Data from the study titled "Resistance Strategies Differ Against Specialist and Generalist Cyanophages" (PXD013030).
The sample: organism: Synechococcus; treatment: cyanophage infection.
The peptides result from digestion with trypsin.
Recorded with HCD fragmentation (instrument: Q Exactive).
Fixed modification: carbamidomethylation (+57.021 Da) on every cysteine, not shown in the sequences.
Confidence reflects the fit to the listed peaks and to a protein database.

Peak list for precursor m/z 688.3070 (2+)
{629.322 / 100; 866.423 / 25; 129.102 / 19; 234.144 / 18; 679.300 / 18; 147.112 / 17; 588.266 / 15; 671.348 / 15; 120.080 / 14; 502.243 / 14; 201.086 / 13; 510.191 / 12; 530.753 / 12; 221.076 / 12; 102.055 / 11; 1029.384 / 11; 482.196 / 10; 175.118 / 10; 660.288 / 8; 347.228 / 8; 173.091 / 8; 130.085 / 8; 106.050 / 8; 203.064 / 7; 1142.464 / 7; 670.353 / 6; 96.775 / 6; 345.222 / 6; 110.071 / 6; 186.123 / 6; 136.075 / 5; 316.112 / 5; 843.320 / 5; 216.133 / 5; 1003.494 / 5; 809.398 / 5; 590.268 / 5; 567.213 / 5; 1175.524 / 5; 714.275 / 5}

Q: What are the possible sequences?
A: AEDGHGFEGELSK 0.99

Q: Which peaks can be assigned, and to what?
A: 102.055 E immonium, 110.071 H immonium, 120.080 F immonium, 129.102 y1-H2O, 130.085 y1-NH3, 147.112 y1, 173.091 a2, 201.086 b2, 216.133 y2-H2O, 234.144 y2, 316.112 b3, 347.228 y3, 482.196 a5, 502.243 y9++, 510.191 b5, 530.753 y10++, 567.213 b6, 588.266 y11++, 679.300 p-H2O++, 714.275 b7, 809.398 y7, 843.320 b8, 866.423 y8, 1029.384 b10, 1142.464 b11, 1175.524 y11

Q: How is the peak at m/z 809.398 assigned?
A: m/z 809.398 is labelled y7, which refers to the last 7 residues (FEGELSK), charge 1+.

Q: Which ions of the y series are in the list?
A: y1, y2, y3, y7, y8, y9, y10 and y11.